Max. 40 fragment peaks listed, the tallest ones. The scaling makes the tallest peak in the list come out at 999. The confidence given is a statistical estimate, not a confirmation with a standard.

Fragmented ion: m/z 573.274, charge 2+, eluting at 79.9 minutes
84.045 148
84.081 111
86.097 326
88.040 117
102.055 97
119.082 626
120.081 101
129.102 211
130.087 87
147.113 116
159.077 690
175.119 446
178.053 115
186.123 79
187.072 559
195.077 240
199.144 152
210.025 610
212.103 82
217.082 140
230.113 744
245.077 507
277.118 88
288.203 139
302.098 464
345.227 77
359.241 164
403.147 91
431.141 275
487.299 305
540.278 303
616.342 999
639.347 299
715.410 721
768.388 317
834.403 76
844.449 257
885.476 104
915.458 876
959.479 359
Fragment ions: {"84.045": "imm. E-H2O", "86.097": "imm. L/I", "88.040": "a1", "102.055": "imm. E", "159.077": "a2", "175.119": "y1", "187.072": "b2", "217.082": "int(DE-CO)", "245.077": "int(DE)", "288.203": "y2", "302.098": "b3", "359.241": "y3", "403.147": "a4", "431.141": "b4", "487.299": "y4", "616.342": "y5", "715.410": "y6", "844.449": "y7", "959.479": "y8"}
Ranking:
#1 DADEVEQALR (0.99)
Modified residues: none | Calculated mass: 1144.5360 Da | Matched intensity: 56% | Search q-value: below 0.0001 | Precursor neutral mass: 1144.533 Da | Stretches of unproven order: D1-A2

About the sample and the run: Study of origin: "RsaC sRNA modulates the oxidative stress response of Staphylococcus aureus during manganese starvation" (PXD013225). Material from Staphylococcus aureus was analysed. Sample conditions: material: cytoplasmic proteins; method: label-free nanoLC-MS/MS. Peptides were generated by digestion with trypsin.